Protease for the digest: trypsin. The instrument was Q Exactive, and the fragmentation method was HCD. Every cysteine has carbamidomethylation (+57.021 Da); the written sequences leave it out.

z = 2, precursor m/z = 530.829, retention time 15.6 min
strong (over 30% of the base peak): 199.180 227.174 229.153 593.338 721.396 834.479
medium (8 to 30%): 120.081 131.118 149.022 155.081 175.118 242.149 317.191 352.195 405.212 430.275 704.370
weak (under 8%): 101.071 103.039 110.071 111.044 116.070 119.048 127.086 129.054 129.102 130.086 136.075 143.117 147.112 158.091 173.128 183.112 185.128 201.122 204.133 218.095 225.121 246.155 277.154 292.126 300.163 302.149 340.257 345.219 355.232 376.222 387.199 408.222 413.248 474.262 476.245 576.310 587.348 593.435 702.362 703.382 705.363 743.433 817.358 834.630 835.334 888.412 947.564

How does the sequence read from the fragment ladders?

The 2+ precursor ion, m/z 530.829, has neutral mass 1059.643 Da.

Beginning at water plus a proton (19.018), read the y ions from the C-terminus:
y1 175.118: +156.100 = R
y2 246.155: +71.037 = A
y3 317.191: +71.036 = A
y4 430.275: +113.084 = L/I
y5 593.338: +163.063 = Y
y6 721.396: +128.058 = Q
y7 834.479: +113.083 = L/I
y8 947.564: +113.085 = L/I
Step from the final y ion to the whole peptide (MH+): 113.09 = L/I

b series, reading in from the N-terminus, initial value a proton (1.007):
b2 227.174: +226.167 = maybe L/I + L/I
b3 340.257: +113.083 = L/I

The matched sequence, LIIQYLAAR, has a theoretical mass of 1059.644 Da. The ladders do not distinguish L from I.

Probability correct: 0.99
Peak labels:
  101.071 immonium Q
  136.075 immonium Y
  158.091 y1-NH3+
  175.118 y1+
  185.128 int. LA
  199.180 a2+
  227.174 b2+
  242.149 int. IQ
  246.155 y2+
  277.154 int. YL
  292.126 int. QY
  300.163 y3-NH3+
  317.191 y3+
  340.257 b3+
  355.232 int. IIQ
  405.212 int. IQY
  413.248 y4-NH3+
  430.275 y4+
  476.245 int. QYLA
  576.310 y5-NH3+
  593.338 y5+
  704.370 y6-NH3+
  721.396 y6+
  834.479 y7+
  947.564 y8+